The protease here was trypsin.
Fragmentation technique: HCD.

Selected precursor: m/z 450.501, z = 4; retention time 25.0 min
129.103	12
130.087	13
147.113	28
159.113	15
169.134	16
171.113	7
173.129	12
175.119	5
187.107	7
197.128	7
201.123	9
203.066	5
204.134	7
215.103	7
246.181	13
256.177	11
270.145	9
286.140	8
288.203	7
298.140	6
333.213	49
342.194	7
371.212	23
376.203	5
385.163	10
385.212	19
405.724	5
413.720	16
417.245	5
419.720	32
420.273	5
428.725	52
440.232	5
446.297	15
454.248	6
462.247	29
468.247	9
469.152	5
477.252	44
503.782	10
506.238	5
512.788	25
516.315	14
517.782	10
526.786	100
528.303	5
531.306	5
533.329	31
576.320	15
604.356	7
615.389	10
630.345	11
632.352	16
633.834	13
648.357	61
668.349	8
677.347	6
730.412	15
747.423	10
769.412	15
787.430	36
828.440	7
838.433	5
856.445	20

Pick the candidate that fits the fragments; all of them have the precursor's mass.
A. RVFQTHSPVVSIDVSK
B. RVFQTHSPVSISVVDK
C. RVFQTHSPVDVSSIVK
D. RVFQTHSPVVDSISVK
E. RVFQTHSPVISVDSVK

D, sequence RVFQTHSPVVDSISVK. A count of matched b and y ions gives 14 for A, 11 for B, 16 for C, 19 for D and 13 for E.

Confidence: 0.99
Peak identities: 129.103 y1-H2O, 130.087 y1-NH3, 147.113 y1, 159.113 int. SV-CO, 169.134 int. PV-CO, 173.129 int. SI-CO, 187.107 int. SV, 197.128 int. PV, 201.123 int. SI, 203.066 int. DS, 215.103 int. VD, 246.181 y2, 256.177 b2, 333.213 y3, 376.203 b6-H2O²⁺, 385.212 b6²⁺, 419.720 b7-H2O²⁺, 428.725 b7²⁺, 446.297 y4, 468.247 b8-H2O²⁺, 477.252 b8²⁺, 517.782 b9-H2O²⁺, 526.786 b9²⁺, 531.306 b4, 533.329 y5, 576.320 b10²⁺, 604.356 a5, 630.345 y6-H2O, 632.352 b5, 633.834 b11²⁺, 648.357 y6, 668.349 b12-H2O²⁺, 677.347 b12²⁺, 747.423 y7, 769.412 b6, 838.433 b7-H2O, 856.445 b7